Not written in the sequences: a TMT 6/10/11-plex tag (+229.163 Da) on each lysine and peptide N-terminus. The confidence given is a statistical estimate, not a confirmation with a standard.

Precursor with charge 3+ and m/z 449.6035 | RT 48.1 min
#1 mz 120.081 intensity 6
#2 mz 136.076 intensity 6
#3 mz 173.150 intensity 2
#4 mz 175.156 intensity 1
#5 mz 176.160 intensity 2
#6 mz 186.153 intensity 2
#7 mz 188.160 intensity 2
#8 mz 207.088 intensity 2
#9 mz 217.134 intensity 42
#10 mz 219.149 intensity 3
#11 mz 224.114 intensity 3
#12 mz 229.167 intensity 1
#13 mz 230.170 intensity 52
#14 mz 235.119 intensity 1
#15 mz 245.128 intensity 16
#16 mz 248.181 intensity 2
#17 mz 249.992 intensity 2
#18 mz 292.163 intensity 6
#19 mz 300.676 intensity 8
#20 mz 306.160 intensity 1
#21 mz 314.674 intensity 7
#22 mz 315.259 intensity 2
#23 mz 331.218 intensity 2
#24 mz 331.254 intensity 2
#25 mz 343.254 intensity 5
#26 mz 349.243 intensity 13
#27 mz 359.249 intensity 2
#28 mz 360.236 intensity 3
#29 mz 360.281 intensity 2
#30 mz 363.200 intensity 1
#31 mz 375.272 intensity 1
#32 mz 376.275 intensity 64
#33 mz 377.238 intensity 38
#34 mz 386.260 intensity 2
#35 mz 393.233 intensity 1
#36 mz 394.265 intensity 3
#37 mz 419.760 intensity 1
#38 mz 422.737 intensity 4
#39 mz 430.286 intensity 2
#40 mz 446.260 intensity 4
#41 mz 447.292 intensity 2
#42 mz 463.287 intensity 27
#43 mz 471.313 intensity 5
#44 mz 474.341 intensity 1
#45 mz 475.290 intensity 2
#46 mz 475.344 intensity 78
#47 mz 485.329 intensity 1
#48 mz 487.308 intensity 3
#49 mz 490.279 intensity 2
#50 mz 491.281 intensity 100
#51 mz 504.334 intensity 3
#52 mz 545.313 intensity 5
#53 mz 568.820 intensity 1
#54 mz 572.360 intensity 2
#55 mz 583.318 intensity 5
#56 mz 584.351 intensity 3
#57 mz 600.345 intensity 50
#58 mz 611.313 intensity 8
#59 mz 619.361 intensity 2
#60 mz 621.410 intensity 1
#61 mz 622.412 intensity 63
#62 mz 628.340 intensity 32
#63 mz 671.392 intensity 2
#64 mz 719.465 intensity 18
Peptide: FNHPFVK [99%]
Chemical formula: C60[13C]8H101N13[15N]2O13
Error: -1.9 ppm
Intensity explained: 84%
Neutral mass: 1345.789 Da
Residues whose order the peaks leave open: none
Interpreted peaks:
#1 mz 120.081 intensity 6 imm F
#2 mz 136.076 intensity 6 ?
#3 mz 173.150 intensity 2 ?
#4 mz 175.156 intensity 1 ?
#5 mz 176.160 intensity 2 ?
#6 mz 186.153 intensity 2 ?
#7 mz 188.160 intensity 2 ?
#8 mz 207.088 intensity 2 ?
#9 mz 217.134 intensity 42 PF-CO internal
#10 mz 219.149 intensity 3 ?
#11 mz 224.114 intensity 3 ?
#12 mz 229.167 intensity 1 ?
#13 mz 230.170 intensity 52 cleaved tag
#14 mz 235.119 intensity 1 HP internal
#15 mz 245.128 intensity 16 PF internal
#16 mz 248.181 intensity 2 ?
#17 mz 249.992 intensity 2 ?
#18 mz 292.163 intensity 6 ?
#19 mz 300.676 intensity 8 ?
#20 mz 306.160 intensity 1 b3-NH3++
#21 mz 314.674 intensity 7 b3++
#22 mz 315.259 intensity 2 ?
#23 mz 331.218 intensity 2 ?
#24 mz 331.254 intensity 2 ?
#25 mz 343.254 intensity 5 ?
#26 mz 349.243 intensity 13 a1
#27 mz 359.249 intensity 2 y1-NH3
#28 mz 360.236 intensity 3 y4++
#29 mz 360.281 intensity 2 ?
#30 mz 363.200 intensity 1 b4++
#31 mz 375.272 intensity 1 ?
#32 mz 376.275 intensity 64 y1
#33 mz 377.238 intensity 38 b1
#34 mz 386.260 intensity 2 ?
#35 mz 393.233 intensity 1 ?
#36 mz 394.265 intensity 3 ?
#37 mz 419.760 intensity 1 ?
#38 mz 422.737 intensity 4 ?
#39 mz 430.286 intensity 2 ?
#40 mz 446.260 intensity 4 ?
#41 mz 447.292 intensity 2 ?
#42 mz 463.287 intensity 27 a2
#43 mz 471.313 intensity 5 ?
#44 mz 474.341 intensity 1 ?
#45 mz 475.290 intensity 2 ?
#46 mz 475.344 intensity 78 y2
#47 mz 485.329 intensity 1 ?
#48 mz 487.308 intensity 3 ?
#49 mz 490.279 intensity 2 ?
#50 mz 491.281 intensity 100 b2
#51 mz 504.334 intensity 3 ?
#52 mz 545.313 intensity 5 ?
#53 mz 568.820 intensity 1 ?
#54 mz 572.360 intensity 2 ?
#55 mz 583.318 intensity 5 ?
#56 mz 584.351 intensity 3 ?
#57 mz 600.345 intensity 50 a3
#58 mz 611.313 intensity 8 b3-NH3
#59 mz 619.361 intensity 2 ?
#60 mz 621.410 intensity 1 ?
#61 mz 622.412 intensity 63 y3
#62 mz 628.340 intensity 32 b3
#63 mz 671.392 intensity 2 ?
#64 mz 719.465 intensity 18 y4

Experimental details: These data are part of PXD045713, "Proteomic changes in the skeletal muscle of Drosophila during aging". Sample from Drosophila melanogaster. Sample details: run type: fraction series; strain: w1118; material: thorax (skeletal muscle), male; mixed conditions: age 1 week and 8 weeks; fraction: 13. The digest was prepared with trypsin. Instrument: Orbitrap Fusion, HCD.